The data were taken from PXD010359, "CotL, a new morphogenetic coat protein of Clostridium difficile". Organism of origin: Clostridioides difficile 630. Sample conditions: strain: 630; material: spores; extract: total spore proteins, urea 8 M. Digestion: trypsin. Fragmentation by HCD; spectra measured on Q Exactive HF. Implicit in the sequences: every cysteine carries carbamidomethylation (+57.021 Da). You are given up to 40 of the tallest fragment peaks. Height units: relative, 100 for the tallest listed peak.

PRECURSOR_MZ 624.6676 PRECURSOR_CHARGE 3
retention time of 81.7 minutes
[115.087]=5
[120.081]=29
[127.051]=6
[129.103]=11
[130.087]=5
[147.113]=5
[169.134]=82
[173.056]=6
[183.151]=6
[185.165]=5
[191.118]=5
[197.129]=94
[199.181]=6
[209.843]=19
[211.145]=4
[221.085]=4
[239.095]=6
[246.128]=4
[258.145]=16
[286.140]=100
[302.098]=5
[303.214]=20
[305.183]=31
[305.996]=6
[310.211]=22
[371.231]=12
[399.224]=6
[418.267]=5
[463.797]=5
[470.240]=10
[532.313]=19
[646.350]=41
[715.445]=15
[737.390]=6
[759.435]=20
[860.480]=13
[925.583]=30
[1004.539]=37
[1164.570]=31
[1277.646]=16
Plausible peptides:
* GDIIPVICGSTINNIGTK (firm, 99%)
Cleavages seen: 13 of 17
Protein's organism: Clostridioides difficile
Order not fixed by the main ion series: G1-D2, P5-V6, G9-S10, G16-T17
Assigned peaks: 147.11 -> y1+; 305.18 -> y3+; 418.27 -> y4+; 532.31 -> y5+; 646.35 -> y6+; 759.44 -> y7+; 860.48 -> y8+; 1004.54 -> y10+; 1164.57 -> y11+; 1277.65 -> y12+; 737.39 -> y14++; 173.06 -> b2+; 286.14 -> b3+; 399.22 -> b4+; 129.10 -> y1-H2O+; 130.09 -> y1-NH3+; 258.15 -> a3+; 371.23 -> a4+; 169.13 -> internal PV-CO; 183.15 -> internal IP-CO; 197.13 -> internal PV; 211.15 -> internal IP; 310.21 -> internal IPV; 470.24 -> internal PVIC